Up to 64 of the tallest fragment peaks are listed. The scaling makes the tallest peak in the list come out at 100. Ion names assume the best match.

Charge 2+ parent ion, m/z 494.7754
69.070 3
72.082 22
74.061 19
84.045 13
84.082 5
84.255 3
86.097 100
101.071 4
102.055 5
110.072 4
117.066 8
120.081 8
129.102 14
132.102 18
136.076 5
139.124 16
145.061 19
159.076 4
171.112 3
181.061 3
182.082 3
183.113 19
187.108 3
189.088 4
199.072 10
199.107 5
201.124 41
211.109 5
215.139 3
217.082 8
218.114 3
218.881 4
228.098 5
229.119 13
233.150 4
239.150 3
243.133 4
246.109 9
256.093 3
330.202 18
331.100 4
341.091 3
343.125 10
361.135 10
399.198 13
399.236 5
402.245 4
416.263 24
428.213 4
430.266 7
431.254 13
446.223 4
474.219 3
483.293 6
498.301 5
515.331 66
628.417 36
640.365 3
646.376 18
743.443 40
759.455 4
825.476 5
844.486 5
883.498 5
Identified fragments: 132.10 = y1 +I, 416.26 = y3 +RQ, 515.33 = y4 +V, 628.42 = y5 +I, 743.44 = y6 +D, 844.49 = y7 +T, 145.06 = b2 +SG, 246.11 = b3 +T, 361.14 = b4 +D, 474.22 = b5 +I, 243.13 = y2-NH3, 399.24 = y3-NH3, 498.30 = y4-NH3, 883.50 = y8-H2O, 228.10 = b3-H2O, 343.13 = b4-H2O, 117.07 = a2, 218.11 = a3, 446.22 = a5, 159.08 = GT internal, 189.09 = TD-CO internal, 199.07 = TD-H2O internal, 201.12 = DI-CO internal, 217.08 = TD internal, 229.12 = DI internal, 72.08 = Imm-V, 74.06 = Imm-T, 84.05 = Imm-Q-NH3, 86.10 = Imm-L/I, 101.07 = Imm-Q
Match: SGTDIVRQI
Assignment confidence: confident, 99%
Mods: none; Error: +1.4 ppm; Explained intensity: 70%; Backbone bonds with an ion: 6 of 8; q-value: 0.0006; Source protein: E3 ubiquitin-protein ligase DZIP3 (DZIP3, Q86Y13); Protein positions: 403-411; Protein's organism: Homo sapiens; Stretches of unproven order: S1-G2, R7-Q8

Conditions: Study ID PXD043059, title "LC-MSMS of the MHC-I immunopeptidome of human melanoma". Sample organism: Homo sapiens. The peptides under study were measured in the absence of a protease digestion step. Mass spectrometer: orbitrap.